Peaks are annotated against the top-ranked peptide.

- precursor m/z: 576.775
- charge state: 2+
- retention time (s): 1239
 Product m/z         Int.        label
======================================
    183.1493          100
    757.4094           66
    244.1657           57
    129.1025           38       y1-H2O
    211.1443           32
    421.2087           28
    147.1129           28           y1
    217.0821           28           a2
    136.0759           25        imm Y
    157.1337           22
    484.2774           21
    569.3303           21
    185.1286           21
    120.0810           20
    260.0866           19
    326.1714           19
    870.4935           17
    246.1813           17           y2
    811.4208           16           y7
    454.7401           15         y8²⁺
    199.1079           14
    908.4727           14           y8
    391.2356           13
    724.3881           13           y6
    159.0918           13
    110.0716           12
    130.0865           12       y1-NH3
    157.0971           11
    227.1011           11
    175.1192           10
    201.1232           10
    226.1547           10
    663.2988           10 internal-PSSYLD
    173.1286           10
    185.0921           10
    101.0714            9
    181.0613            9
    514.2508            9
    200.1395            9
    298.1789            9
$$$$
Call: DEPSSYLDVK (prob. 0.99)
Molecular formula: C50H77N11O20; Calculated monoisotopic mass: 1151.5346 Da; Intensity explained: 26%; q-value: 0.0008; Protein match: Translation initiation factor RLI1 (RLI1, Q03195); Position in protein: 246-255; Protein's organism: Saccharomyces cerevisiae; Cleavage: one end was not made by the enzyme; Stretches of unproven order: D1-E2, S5-D8

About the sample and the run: Sampled organism(s): Saccharomyces cerevisiae. Recorded for this sample: material: affinity-purified protein complexes from cell lysate; medium: YPD rich medium; time: grown to OD600 1.0; extract: anti-FLAG or IgG bead affinity purification, on-bead trypsin digest. Protease: trypsin. Spectra were recorded on Q Exactive HF using HCD fragmentation.